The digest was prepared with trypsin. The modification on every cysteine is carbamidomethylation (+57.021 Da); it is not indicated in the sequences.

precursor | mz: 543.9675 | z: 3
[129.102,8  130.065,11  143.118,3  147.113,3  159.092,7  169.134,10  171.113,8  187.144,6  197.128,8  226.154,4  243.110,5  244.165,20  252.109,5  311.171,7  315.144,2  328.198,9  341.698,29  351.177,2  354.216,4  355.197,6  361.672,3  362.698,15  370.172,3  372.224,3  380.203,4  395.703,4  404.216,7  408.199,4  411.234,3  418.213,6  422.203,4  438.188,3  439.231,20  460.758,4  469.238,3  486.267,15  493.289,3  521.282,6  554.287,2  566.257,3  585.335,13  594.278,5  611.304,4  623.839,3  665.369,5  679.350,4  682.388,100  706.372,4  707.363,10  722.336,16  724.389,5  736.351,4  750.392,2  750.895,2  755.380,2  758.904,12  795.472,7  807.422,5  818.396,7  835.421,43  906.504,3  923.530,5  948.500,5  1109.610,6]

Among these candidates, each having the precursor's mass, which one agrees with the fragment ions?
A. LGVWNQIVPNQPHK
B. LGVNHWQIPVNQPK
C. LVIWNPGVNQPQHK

B fits best. Count of matched b and y ions: 3 for A, 18 for B and 2 for C.

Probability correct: 99%
Fragment matches:
m/z 129.102: y1-18
m/z 143.118: a2
m/z 147.113: y1
m/z 159.092: imm W
m/z 169.134: int(PV-28)
m/z 171.113: b2
m/z 197.128: int(PV)
m/z 226.154: y2-18
m/z 243.110: int(NQ)
m/z 244.165: y2
m/z 252.109: int(NH)
m/z 311.171: int(PVN)
m/z 315.144: int(WQ)
m/z 341.698: y6^2+
m/z 351.177: int(VNH)
m/z 354.216: y3-18
m/z 355.197: y3-17
m/z 372.224: y3
m/z 408.199: int(GVNH)
m/z 418.213: b7^2+
m/z 438.188: int(NHW)
m/z 439.231: int(PVNQ)
m/z 469.238: y4-17
m/z 486.267: y4
m/z 493.289: a5
m/z 521.282: b5
m/z 585.335: y5
m/z 623.839: y10^2+
m/z 682.388: y6
m/z 707.363: b6
m/z 750.392: y13-17^2+
m/z 750.895: y13-17^2+ M+1
m/z 758.904: y13^2+
m/z 795.472: y7
m/z 807.422: a7
m/z 818.396: b7-17
m/z 835.421: b7
m/z 906.504: y8-17
m/z 923.530: y8
m/z 948.500: b8
m/z 1109.610: y9